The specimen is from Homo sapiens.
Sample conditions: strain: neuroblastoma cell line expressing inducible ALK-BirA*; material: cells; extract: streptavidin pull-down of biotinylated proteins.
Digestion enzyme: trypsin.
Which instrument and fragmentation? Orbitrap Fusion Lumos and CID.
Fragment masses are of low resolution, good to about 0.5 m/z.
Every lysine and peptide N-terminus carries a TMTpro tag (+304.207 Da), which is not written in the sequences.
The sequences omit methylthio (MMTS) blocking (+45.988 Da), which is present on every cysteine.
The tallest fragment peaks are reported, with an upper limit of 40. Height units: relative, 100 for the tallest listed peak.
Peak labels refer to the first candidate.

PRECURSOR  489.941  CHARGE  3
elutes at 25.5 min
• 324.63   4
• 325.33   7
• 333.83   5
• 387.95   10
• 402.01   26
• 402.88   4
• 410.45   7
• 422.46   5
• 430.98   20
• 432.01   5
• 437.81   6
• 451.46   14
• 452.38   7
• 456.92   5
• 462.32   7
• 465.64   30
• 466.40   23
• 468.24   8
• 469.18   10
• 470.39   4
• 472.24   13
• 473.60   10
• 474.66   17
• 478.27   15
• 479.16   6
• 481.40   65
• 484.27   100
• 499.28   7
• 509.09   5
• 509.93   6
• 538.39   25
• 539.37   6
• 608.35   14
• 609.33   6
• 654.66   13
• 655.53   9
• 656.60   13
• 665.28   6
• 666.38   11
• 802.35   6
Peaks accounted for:
451.46,y1
538.39,y2
666.38,y3
430.98,y5 2+
608.35,b3
665.28,b4
802.35,b5
402.01,b5 2+
465.64,b6 2+
484.27,precursor-H2O 3+
539.37,y2 iso1
609.33,b3 iso1
Putative peptide: TSN(+0.98)GHQSK - highly likely
Modified residues: deamidation on N3; Chemical formula: C49[13C]14H104N14[15N]4O21; Calculated monoisotopic mass: 1466.7975 Da; Intensity explained: 47%; Bonds covered: 5 of 7; Organism: Homo sapiens; Neutral mass: 1466.801 Da